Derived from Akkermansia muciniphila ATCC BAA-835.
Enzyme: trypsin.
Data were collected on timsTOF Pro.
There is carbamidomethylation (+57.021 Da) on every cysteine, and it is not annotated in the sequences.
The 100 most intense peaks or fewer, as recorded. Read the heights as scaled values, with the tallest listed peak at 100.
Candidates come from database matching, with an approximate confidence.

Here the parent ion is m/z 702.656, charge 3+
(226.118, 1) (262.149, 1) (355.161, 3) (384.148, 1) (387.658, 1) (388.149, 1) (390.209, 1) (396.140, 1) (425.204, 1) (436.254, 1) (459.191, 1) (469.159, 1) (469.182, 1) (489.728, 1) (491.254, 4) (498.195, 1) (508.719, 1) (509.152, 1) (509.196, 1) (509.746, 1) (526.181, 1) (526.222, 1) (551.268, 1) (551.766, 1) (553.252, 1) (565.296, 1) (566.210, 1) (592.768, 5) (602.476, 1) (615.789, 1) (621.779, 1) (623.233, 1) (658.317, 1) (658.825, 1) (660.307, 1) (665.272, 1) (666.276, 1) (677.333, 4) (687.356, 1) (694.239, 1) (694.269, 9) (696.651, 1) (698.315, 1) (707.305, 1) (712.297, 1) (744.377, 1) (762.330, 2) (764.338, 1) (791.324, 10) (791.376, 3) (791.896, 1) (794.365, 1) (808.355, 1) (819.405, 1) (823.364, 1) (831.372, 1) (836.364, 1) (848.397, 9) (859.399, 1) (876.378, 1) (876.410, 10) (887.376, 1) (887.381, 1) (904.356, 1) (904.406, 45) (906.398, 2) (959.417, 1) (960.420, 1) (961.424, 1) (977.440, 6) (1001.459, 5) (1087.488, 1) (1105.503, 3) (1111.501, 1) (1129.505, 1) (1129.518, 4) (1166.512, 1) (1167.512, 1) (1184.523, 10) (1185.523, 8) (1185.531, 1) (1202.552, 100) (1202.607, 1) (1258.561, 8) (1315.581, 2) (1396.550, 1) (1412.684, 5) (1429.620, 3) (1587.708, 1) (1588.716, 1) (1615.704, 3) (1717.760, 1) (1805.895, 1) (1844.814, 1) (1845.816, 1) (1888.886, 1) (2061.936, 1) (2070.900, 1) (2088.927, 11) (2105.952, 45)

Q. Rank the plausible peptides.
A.
* GCNHGPAPIPQEGNWTQSR (prob. 99%)

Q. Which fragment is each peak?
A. [(226.118, "internal-PQ"), (262.149, "y2"), (355.161, "internal-PQE"), (390.209, "y3"), (436.254, "internal-PIPQ"), (469.159, "b4"), (491.254, "y4"), (509.152, "b5-NH3"), (526.181, "b5"), (526.222, "internal-PQEGN"), (553.252, "y9^2"), (565.296, "internal-PIPQE"), (592.768, "y10-H2O^2"), (623.233, "b6"), (658.317, "y11^2"), (660.307, "y5-NH3"), (666.276, "a7"), (677.333, "y5"), (694.269, "b7"), (696.651, "precursor-H2O^3"), (791.324, "b8"), (791.376, "y6"), (808.355, "b15^2"), (819.405, "y15^2"), (831.372, "y7-NH3"), (848.397, "y7"), (876.410, "a9"), (887.376, "b9-NH3"), (904.406, "b9"), (960.420, "y8-NH3"), (961.424, "y8-NH3 isotope"), (977.440, "y8"), (1001.459, "b10"), (1087.488, "y9-H2O"), (1105.503, "y9"), (1111.501, "b11-H2O"), (1129.518, "b11"), (1202.552, "y10"), (1258.561, "b12"), (1315.581, "b13"), (1412.684, "y12"), (1429.620, "b14"), (1587.708, "a15"), (1588.716, "a15 isotope"), (1615.704, "b15"), (1844.814, "b17"), (1845.816, "b17 isotope"), (1888.886, "y17"), (2105.952, "precursor")]